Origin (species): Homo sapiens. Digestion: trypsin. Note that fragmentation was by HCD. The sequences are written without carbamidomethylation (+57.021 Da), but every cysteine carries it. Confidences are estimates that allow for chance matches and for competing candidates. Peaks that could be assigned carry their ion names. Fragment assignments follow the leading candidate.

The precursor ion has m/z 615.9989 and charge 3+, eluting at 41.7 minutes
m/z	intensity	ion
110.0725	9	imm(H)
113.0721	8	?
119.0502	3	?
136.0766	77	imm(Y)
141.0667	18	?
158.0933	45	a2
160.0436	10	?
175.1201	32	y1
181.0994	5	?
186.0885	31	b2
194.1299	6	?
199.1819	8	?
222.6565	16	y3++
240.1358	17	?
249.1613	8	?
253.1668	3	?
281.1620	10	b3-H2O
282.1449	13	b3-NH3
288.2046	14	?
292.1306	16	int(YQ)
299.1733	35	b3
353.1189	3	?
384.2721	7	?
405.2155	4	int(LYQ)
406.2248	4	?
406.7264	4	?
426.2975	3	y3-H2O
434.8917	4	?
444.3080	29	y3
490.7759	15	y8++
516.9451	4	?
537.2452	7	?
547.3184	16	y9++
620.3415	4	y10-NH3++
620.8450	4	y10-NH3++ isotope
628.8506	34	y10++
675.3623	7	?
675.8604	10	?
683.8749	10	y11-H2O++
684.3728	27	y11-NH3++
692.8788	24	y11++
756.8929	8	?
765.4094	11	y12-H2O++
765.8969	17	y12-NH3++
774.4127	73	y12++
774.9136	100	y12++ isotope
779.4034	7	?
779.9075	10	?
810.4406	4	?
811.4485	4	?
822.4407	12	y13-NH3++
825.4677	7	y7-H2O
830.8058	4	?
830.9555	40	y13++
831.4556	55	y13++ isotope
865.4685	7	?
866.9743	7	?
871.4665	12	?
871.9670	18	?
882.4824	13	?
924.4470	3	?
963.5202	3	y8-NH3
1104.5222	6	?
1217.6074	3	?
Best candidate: NALYQYLHNGLDLRR
How sure: 99%
Modified residues: none; Molecular formula: C82H128N26O23; Theoretical neutral mass: 1844.9646 Da; Error: +5.6 ppm; Backbone bonds with an ion: 8 of 14; From protein: Inositol hexakisphosphate kinase 1 (IP6K1, Q92551); Location: 291-305; Taxon: Homo sapiens